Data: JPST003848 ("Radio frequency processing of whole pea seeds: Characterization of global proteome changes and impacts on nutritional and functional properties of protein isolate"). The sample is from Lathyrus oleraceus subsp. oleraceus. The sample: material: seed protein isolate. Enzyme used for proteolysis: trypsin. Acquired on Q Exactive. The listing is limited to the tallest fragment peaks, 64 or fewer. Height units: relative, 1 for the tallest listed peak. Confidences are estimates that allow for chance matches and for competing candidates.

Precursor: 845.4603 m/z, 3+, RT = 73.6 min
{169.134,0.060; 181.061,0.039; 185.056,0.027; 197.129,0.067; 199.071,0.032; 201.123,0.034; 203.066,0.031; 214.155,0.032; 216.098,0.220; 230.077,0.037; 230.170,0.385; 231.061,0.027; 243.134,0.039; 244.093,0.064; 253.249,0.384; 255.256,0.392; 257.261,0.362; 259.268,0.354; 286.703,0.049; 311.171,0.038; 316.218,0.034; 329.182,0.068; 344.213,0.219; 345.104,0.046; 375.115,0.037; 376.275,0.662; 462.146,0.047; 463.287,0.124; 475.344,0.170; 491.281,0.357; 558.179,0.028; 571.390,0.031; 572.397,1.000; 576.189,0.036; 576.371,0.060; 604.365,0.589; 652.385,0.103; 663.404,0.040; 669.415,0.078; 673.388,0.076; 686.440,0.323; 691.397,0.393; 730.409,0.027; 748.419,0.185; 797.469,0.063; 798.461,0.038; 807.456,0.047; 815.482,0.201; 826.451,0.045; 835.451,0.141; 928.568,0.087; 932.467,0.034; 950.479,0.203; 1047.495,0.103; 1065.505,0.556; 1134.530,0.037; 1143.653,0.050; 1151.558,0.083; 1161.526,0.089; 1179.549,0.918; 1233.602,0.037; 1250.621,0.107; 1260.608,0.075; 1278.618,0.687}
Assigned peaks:
y3 572.397
b9 1179.549
b10 1278.618
y1 376.275
b3 604.365
b8 1065.505
b4 691.397
intact tag 230.170
b2 491.281
y4 686.440
internal SQ 216.098
b1 344.213
b7 950.479
y5 815.482
b5 748.419
y2 475.344
b6 835.451
a2 463.287
a10 1250.621
b8-H2O 1047.495
y6 928.568
a9 1151.558
y4-NH3 669.415
b4-H2O 673.388
b10-H2O 1260.608
internal ISQ 329.182
internal PV 197.129
internal EN 244.093
y5-H2O 797.469
a3 576.371
internal PV-CO 169.134
y8 1143.653
y3²⁺ 286.703
a6 807.456
internal DDN 345.104
a4 663.404
internal IE 243.134
internal NPV 311.171
y5-NH3 798.461
internal DN 230.077
internal GSDD 375.115
b7-H2O 932.467
a1 316.218
internal LS 201.123
internal SD 203.066
internal SD-H2O 185.056
b5-H2O 730.409
internal DD 231.061
Proposed sequence: (+229.16)-NFLSGSDDNVISQIENPVK(+229.16) (firm)
Modifications: a TMT 6/10/11-plex tag on the N-terminus and a TMT 6/10/11-plex tag on K19
Formula: C105[13C]8H182N26[15N]2O37
Calculated mass: 2533.3430 Da
Precursor mass error: +6.3 ppm
Share of listed intensity explained: 81%
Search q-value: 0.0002
Neutral mass: 2533.359 Da
Stretches of unproven order: S12-Q13